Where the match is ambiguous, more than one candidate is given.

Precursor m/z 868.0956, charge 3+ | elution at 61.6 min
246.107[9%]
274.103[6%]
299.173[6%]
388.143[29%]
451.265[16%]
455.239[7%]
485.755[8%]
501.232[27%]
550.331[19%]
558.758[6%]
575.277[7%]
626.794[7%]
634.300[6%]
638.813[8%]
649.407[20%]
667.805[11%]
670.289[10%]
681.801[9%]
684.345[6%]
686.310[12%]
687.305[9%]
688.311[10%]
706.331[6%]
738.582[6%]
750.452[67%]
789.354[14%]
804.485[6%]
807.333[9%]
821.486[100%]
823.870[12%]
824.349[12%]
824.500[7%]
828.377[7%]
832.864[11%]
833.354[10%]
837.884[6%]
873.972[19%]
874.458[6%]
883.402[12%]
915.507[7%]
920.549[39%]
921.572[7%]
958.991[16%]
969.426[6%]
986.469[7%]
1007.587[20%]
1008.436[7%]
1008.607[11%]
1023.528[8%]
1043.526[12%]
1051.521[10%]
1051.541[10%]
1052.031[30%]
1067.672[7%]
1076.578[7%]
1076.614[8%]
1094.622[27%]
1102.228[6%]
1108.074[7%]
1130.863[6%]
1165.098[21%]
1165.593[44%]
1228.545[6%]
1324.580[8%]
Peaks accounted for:
y3 451.27
y4 550.33
y5 649.41
y6 750.45
y7 821.49
y8 920.55
y9 1007.59
y10 1094.62
y17++ 958.99
y19++ 1051.54
y20++ 1108.07
y21++ 1165.10
b2 274.10
b3 388.14
b4 501.23
b6 686.31
b9 986.47
y10-H2O 1076.61
b9-NH3 969.43
b14-H2O++ 789.35
b15-H2O++ 832.86
b15-NH3++ 833.35
a2 246.11
int. LGQ 299.17
y21++ 13C 1165.59
Suggested sequence: (cam)-SENLGQGDKPDYFSSVATVVYLR - 70%

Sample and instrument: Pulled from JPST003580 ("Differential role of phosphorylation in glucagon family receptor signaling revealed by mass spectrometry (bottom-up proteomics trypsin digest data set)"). Sample: Homo sapiens. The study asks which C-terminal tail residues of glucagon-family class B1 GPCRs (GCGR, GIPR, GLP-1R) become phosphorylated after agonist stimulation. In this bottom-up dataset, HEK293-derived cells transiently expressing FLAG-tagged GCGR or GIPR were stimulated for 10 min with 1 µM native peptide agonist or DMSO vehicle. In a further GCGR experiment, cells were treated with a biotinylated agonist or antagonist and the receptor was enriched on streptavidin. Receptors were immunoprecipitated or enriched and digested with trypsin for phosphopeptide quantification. Sample conditions: strain: FreeStyle 293-F; material: cells; treatment: biotinylated GCGR antagonist; dose: 1 µM; time: 10 min. The sample was digested using trypsin.